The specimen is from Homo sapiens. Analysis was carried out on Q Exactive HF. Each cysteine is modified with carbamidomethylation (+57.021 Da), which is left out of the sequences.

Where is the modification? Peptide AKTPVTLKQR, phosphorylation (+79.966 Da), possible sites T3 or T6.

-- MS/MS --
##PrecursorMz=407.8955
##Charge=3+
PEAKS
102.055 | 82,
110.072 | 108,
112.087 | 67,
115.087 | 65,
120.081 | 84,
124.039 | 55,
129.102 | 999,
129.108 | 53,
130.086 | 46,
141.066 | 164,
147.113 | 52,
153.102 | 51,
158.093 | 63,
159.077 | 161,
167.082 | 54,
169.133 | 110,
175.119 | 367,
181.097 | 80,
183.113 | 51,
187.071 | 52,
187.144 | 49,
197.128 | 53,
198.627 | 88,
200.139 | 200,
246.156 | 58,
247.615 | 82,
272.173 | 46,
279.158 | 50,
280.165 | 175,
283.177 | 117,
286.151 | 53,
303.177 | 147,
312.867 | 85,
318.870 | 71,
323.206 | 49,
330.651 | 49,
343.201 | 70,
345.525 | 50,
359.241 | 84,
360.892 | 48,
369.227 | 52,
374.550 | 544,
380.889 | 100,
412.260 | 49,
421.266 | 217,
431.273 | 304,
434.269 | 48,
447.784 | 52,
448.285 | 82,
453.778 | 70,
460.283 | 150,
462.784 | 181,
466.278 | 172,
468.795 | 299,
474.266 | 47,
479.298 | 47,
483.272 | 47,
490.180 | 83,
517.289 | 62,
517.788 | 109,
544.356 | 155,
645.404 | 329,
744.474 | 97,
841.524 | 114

A modification at T3 accounts for y7++ at 421.266, y5 at 645.404 and y7 at 841.524, whereas one at T6 does not. The modification sits at T3, so the peptide is AKT(+79.97)PVTLKQR.

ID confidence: very high
Ions assigned:
ion	m/z
y1	175.119
y5	645.404
y3	431.273
y7++	421.266
b2	200.139
y8-H3PO4++	462.784
y4	544.356
y2	303.177
b3-H3PO4	283.177
y7	841.524
y6	744.474
R-NH3 immonium	112.087
y1-NH3	158.093
y2-NH3	286.151
b2-NH3	183.113
y7-H2O++	412.260
y5++	323.206
b5-H3PO4	479.298